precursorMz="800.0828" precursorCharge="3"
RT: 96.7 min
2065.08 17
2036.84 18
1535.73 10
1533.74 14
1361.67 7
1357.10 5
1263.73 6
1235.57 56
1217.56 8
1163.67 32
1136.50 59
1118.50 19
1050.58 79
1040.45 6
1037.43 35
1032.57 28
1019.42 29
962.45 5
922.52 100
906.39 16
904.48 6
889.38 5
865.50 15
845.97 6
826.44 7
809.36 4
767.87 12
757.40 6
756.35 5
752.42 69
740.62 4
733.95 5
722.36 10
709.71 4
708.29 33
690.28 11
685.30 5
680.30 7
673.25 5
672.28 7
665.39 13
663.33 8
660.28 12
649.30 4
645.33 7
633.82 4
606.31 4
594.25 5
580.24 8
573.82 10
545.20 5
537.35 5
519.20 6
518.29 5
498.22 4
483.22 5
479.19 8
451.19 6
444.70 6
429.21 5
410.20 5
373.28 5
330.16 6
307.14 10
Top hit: GGGYGSTQPTMVVLQGLSEYLIK
Estimated probability: 99%
Runners-up: -
Mods: none; Formula: C107H172N26O34S; Theoretical neutral mass: 2397.2250 Da; Intensity explained: 73%; Precursor neutral mass: 2397.227 Da
Peak assignments: 330.16 is internal-LSE, 373.28 is y3, 429.21 is internal-PTMV, 479.19 is b6, 573.82 is y10-NH3++, 580.24 is b7, 665.39 is y5, 680.30 is a8, 690.28 is b8-H2O, 708.29 is b8, 752.42 is y6, 845.97 is y15++, 865.50 is y7, 889.38 is b10-NH3, 906.39 is b10, 922.52 is y8, 1019.42 is b11-H2O, 1032.57 is y19++, 1037.43 is b11, 1050.58 is y9, 1118.50 is b12-H2O, 1136.50 is b12, 1163.67 is y10, 1217.56 is b13-H2O, 1235.57 is b13, 1533.74 is b16

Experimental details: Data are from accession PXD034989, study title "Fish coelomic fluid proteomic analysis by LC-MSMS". Cleaved with trypsin. The measurements were made on timsTOF Pro.